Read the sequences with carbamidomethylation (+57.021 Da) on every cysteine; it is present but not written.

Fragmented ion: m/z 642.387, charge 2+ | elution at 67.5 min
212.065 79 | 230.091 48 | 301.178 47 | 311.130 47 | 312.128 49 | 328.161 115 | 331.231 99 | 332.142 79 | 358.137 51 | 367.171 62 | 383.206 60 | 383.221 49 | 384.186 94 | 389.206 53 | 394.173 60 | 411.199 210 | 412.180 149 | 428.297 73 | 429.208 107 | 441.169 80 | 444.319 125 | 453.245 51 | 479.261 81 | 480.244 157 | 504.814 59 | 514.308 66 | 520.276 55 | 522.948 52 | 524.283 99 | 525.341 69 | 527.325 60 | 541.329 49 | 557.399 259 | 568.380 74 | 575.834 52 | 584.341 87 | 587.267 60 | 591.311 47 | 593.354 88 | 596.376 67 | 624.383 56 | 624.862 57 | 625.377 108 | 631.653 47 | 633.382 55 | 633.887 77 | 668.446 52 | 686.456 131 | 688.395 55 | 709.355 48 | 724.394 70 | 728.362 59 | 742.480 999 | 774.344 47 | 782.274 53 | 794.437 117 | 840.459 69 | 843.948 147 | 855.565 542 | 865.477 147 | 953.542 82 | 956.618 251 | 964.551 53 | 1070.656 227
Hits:
1. VNNTIGQILLAK [very high]
PTMs: none
Matched intensity: 54%
Bonds covered: 7 of 11
From protein: Tryptophan synthase beta chain (trpB, A0A1M5JDA4)
Position in protein: 90-101
Species: Flavobacterium johnsoniae
Fragment annotation:
* 331.231 = y3
* 444.319 = y4
* 557.399 = y5
* 742.480 = y7
* 855.565 = y8
* 956.618 = y9
* 1070.656 = y10
* 328.161 = b3
* 429.208 = b4
* 840.459 = b8
* 953.542 = b9
* 527.325 = y10-NH3^2+
* 584.341 = y11-NH3^2+
* 311.130 = b3-NH3
* 411.199 = b4-H2O
* 412.180 = b4-NH3
* 524.283 = b5-H2O
* 709.355 = b7-H2O
* 633.382 = prec-H2O^2+
* 633.887 = prec-H2O^2+ isotope

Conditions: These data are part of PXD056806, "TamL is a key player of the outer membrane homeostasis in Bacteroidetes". Sample origin: Flavobacterium johnsoniae. Conditions of this sample: medium: CYE medium. Enzymatic digestion was performed using trypsin. Instrument: timsTOF Pro.